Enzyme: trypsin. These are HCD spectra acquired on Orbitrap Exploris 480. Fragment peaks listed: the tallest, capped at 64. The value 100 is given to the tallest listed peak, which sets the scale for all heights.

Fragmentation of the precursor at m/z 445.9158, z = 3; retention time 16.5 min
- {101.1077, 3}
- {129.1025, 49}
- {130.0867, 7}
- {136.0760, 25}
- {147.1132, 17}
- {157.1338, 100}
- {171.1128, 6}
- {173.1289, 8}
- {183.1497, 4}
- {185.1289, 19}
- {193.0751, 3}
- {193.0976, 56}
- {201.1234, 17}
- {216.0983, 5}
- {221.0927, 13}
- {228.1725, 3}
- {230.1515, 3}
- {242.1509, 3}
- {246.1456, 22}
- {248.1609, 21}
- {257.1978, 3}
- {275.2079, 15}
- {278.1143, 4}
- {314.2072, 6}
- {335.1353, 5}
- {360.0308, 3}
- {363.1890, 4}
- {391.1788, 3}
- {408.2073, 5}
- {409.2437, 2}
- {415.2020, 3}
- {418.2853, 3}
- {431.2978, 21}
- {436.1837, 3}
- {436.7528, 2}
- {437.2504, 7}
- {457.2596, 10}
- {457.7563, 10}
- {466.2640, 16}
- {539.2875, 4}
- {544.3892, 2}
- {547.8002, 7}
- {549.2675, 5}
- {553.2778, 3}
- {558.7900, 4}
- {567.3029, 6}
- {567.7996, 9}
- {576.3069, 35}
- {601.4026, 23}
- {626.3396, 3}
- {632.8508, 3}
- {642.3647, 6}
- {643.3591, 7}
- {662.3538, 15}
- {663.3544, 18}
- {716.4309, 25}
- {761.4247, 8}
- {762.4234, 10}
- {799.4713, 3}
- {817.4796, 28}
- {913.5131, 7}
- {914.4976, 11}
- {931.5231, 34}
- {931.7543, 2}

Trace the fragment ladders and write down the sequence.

Neutral mass 1334.726 Da (precursor m/z 445.9158, 3+).

The y series goes from the C-terminus, and its starting value is water plus a proton (19.018):
y1 147.1132: +128.0954 = K
y2 275.2079: +128.0947 = K
y 431.2978: +156.0899 = possibly R, or G + V
y 544.3892: +113.0914 = L/I
y 601.4026: +57.0134 = G
y 716.4309: +115.0283 = D
y 817.4796: +101.0487 = T
y 931.5231: +114.0435 = N
The last y ion falls 404.21 short of MH+, which corresponds to a gap (residues unknown)

Starting from a proton (1.007), the b series reads from the N-terminus:
b2 185.1289: +184.1216 = possibly A + L/I
b3 242.1509: +57.0220 = G

From b 242.1509, y 931.5231 and the neutral mass: 163.07 = Y

Partial sequence: (184.1216 Da)GYNTDGL(156.0899 Da)KK. Each L may be isoleucine.

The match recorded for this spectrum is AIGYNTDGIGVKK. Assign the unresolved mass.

AI weighs 184.121, for the gap of 184.1216.
GV weighs 156.090, for the gap of 156.0899.
Calculated mass 1334.719 Da; observed 1334.726 Da.

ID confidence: 99%
Labelled peaks: 147.1132: y1 | 275.2079: y2 | 431.2978: y4 | 544.3892: y5 | 601.4026: y6 | 716.4309: y7 | 817.4796: y8 | 409.2437: y8 2+ | 931.5231: y9 | 466.2640: y9 2+ | 547.8002: y10 2+ | 576.3069: y11 2+ | 632.8508: y12 2+ | 185.1289: b2 | 242.1509: b3 | 129.1025: y1-H2O | 130.0867: y1-NH3 | 257.1978: y2-H2O | 799.4713: y8-H2O | 913.5131: y9-H2O | 914.4976: y9-NH3 | 457.2596: y9-H2O 2+ | 457.7563: y9-NH3 2+ | 539.2875: y10-NH3 2+ | 567.3029: y11-H2O 2+ | 567.7996: y11-NH3 2+ | 157.1338: a2 | 171.1128: int(IG) | 193.0976: int(GY-CO) | 216.0983: int(NT) | 221.0927: int(GY) | 278.1143: int(YN) | 335.1353: int(GYN) | 436.1837: int(GYNT) | 101.1077: imm. K | 136.0760: imm. Y
Apparently also in the isolation window: KVLWDTK/2 at m/z 445.26, with 228.1725: b2 | 248.1609: y2 | 363.1890: y3 | 549.2675: y4 | 642.3647: b5 | 662.3538: y5 | 761.4247: y6